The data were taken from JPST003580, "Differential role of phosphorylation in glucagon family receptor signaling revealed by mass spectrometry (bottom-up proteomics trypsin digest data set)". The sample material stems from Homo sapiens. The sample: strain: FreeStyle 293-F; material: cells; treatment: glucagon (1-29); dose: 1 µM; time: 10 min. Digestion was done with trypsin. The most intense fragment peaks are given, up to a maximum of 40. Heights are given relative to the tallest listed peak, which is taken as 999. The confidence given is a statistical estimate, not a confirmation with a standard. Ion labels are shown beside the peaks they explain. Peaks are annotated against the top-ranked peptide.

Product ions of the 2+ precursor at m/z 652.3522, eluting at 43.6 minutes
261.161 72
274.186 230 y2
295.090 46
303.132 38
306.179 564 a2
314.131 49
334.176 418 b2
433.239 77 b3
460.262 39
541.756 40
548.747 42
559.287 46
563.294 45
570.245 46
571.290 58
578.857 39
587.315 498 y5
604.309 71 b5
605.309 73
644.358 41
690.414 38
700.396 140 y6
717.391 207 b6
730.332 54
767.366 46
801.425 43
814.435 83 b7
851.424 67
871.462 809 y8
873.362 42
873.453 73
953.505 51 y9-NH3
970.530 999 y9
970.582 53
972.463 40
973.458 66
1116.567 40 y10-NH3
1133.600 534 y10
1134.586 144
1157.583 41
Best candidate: (+57.02)-IYVGNLPTDVR (0.85)
Molecular formula: C58H94N16O18
Calculated monoisotopic mass: 1302.6932 Da
Precursor mass error: -2.6 ppm
Explained intensity: 77%
Protein match: Serine/arginine-rich splicing factor 9 (SRSF9, Q13242)
Precursor neutral mass: 1302.690 Da